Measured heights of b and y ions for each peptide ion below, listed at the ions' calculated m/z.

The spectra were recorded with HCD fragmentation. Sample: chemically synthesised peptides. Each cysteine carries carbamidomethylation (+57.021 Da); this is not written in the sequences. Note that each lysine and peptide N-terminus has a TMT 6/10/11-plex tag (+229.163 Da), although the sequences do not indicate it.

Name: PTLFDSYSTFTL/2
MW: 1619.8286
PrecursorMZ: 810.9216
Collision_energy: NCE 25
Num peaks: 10
233.15 999 y2
380.22 197 y3
541.35 210 b3
688.42 342 b4
803.45 526 b5
890.48 920 b6
1053.55 868 b7
1140.58 683 b8
1241.63 789 b9
1388.69 329 b10

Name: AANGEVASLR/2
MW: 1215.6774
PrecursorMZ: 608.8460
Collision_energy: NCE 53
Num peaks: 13
175.12 999 y1
288.20 130 y2
301.21 619 b1
372.24 360 b2
375.24 70 y3
446.27 60 y4
486.29 270 b3
543.31 420 b4
545.34 100 y5
672.35 629 b5
731.40 20 y7
771.42 80 b6
842.46 20 b7

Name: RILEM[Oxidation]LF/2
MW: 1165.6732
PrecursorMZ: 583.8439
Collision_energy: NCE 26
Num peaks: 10
166.09 190 y1
279.17 170 y2
371.24 240 b4^2
386.27 70 b1
444.76 490 b5^2
501.30 999 b6^2
612.44 70 b3
741.48 150 b4
888.52 180 b5
1001.60 90 b6

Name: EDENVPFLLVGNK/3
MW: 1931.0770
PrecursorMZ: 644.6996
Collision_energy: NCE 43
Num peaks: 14
359.21 90 b1
376.28 280 y1
474.24 180 b2
490.32 260 y2
547.34 849 y3
603.28 210 b3
646.41 390 y4
717.33 999 b4
759.49 130 y5
816.39 849 b5
872.58 50 y6
913.45 70 b6
1060.51 220 b7
1173.60 30 b8

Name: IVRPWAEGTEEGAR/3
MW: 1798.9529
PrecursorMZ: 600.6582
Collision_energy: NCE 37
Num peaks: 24
175.12 949 y1
299.72 410 b3^2
303.18 839 y3
343.25 360 b1
432.22 569 y4
442.32 240 b2
476.80 60 b6^2
541.32 300 b7^2
561.26 140 y5
569.83 140 b8^2
598.42 70 b3
601.78 90 y11^2
620.36 300 b9^2
662.31 100 y6
684.88 999 b10^2
719.33 799 y7
729.36 290 y13^2
749.40 759 b11^2
777.91 879 b12^2
813.43 460 b13^2
848.37 589 y8
919.41 639 y9
1105.49 100 y10
1202.54 500 y11

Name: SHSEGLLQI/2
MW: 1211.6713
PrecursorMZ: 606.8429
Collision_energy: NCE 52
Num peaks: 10
132.10 150 y1
260.16 30 y2
317.20 769 b1
335.67 230 b4^2
364.18 500 b5^2
454.26 999 b2
541.29 370 b3
670.34 480 b4
727.36 629 b5
840.44 50 b6

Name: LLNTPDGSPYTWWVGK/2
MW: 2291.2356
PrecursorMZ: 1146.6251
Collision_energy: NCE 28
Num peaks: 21
343.25 440 b1
376.28 200 y1
433.30 819 y2
456.34 370 b2
532.37 400 y3
570.38 500 b3
671.43 999 b4
718.44 430 y4
811.41 170 y12^2
883.51 809 b6
904.52 130 y5
975.50 130 y15^2
1005.57 170 y6
1027.56 370 b8
1124.61 230 b9
1265.69 410 y8
1287.68 130 b10
1388.73 210 b11
1409.74 599 y10
1574.81 130 b12
1621.82 450 y12

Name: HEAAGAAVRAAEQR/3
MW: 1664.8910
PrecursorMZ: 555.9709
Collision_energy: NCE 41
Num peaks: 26
175.12 444 y1
184.12 28 b1^2
248.64 166 b2^2
284.16 278 b3^2
303.18 999 y2
319.68 111 b4^2
348.19 555 b5^2
367.23 278 b1
383.71 305 b6^2
419.22 139 b7^2
432.22 55 y3
496.27 222 b2
503.26 139 y4
546.81 139 b9^2
567.31 139 b3
574.29 305 y5
582.33 55 b10^2
585.82 305 y12^2
617.85 111 b11^2
638.35 83 b4
650.34 333 y13^2
682.37 555 b12^2
695.37 194 b5
746.40 194 b13^2
766.40 194 b6
837.44 139 b7